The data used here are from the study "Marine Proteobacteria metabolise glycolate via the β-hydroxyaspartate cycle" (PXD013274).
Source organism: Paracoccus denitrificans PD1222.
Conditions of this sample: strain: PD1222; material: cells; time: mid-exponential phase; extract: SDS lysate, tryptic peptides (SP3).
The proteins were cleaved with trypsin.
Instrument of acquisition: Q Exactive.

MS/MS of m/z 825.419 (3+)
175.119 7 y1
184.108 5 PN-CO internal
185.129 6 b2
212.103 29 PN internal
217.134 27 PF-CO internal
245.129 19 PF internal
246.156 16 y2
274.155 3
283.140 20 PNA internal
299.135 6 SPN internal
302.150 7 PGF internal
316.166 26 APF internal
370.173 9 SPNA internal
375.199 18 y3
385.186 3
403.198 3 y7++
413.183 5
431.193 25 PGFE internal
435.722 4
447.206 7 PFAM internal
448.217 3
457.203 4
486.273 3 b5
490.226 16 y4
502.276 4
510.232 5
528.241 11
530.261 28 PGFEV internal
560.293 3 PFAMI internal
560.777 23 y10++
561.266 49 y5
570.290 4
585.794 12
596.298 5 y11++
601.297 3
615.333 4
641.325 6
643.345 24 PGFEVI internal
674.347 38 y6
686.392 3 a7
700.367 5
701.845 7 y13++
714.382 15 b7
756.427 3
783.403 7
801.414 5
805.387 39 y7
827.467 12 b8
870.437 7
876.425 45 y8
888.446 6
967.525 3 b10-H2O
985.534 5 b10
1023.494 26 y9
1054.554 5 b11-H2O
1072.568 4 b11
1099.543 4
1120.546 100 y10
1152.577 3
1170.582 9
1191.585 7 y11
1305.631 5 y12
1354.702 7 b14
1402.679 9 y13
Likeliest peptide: LAPGFEVIGTSPNAPFAMIADEAR (prob. 99%)
Mods: none
Formula: C111H172N28O34S
Calculated monoisotopic mass: 2473.2311 Da
Protein: GMP synthase [glutamine-hydrolyzing] (guaA, A1B8B9)
Neutral mass: 2473.235 Da
Residues whose order the peaks leave open: L1-A2, P3-F5, E6-V7, G9-T10